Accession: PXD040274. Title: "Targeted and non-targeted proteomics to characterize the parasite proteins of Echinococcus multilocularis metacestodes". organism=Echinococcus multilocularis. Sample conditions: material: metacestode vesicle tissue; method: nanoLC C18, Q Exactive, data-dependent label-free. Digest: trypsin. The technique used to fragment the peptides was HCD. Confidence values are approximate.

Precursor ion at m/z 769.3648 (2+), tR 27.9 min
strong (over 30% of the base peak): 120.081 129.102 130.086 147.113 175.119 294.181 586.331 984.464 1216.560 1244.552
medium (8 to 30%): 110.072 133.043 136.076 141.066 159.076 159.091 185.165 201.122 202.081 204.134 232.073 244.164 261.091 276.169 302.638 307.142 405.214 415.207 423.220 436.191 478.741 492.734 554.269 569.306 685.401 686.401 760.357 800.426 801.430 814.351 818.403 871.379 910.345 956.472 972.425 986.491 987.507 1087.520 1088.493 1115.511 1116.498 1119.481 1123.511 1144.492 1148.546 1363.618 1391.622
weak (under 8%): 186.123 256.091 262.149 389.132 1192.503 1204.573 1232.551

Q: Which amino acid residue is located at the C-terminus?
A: Lysine, written K.

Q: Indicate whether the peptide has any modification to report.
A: No modifications to list.

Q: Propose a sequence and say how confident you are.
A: SNGRPNGMGLMEFK (prob. 99%)

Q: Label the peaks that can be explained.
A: y1 +K (147.113), y2 +F (294.181), y3 +E (423.220), y4 +M (554.269), y10 (1123.511), b2 +SN (202.081), b4 +GR (415.207), b8 (814.351), b9 +G (871.379), b9(2+) (436.191), b10 +L (984.464), b10(2+) (492.734), b11 +M (1115.511), b12 +E (1244.552), b13 +F (1391.622), y1-H2O (129.102), y1-NH3 (130.086), y2-H2O (276.169), y3-H2O (405.214), a10 (956.472), a12 (1216.560), a13 (1363.618), p-H2O(2+) (760.357), internal-ME (261.091), immonium F (120.081)

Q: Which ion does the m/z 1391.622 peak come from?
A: The ion b13 accounts for m/z 1391.622: the first 13 residues (SNGRPNGMGLMEF), charge 1+.